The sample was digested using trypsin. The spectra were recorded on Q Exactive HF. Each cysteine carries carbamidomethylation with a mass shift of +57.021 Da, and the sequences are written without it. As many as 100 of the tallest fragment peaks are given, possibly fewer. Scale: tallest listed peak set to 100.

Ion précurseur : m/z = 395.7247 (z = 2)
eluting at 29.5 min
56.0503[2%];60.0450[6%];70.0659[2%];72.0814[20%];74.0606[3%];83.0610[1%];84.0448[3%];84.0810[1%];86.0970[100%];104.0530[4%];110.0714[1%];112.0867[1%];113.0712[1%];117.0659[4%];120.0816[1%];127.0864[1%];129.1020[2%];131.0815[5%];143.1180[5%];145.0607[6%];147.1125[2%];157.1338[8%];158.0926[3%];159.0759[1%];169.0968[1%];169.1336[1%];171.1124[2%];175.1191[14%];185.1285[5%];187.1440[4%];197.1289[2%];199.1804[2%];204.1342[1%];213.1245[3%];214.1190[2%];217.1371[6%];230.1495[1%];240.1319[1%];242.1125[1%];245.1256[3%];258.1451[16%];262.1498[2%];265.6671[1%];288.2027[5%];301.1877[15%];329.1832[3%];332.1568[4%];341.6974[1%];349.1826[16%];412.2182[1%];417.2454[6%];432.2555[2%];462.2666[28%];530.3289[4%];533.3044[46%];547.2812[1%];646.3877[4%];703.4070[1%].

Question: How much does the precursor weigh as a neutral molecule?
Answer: The calculation (m/z − 1.00728) × 2 returns 789.435 Da.

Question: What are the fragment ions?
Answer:
60.0450: a1
86.0970: Imm-L/I
112.0867: Imm-R-17
117.0659: a2
143.1180: internal GL-28
145.0607: b2
157.1338: internal LA-28
158.0926: y1-17
171.1124: internal GL
175.1191: y1
185.1285: internal LA
230.1495: a3
240.1319: b3-18
245.1256: y2-17
258.1451: b3
262.1498: y2
301.1877: a4
329.1832: b4
332.1568: y3-17
349.1826: y3
462.2666: y4
533.3044: y5
646.3877: y6
703.4070: y7

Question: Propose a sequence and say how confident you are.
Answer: SGLALSSR [0.99]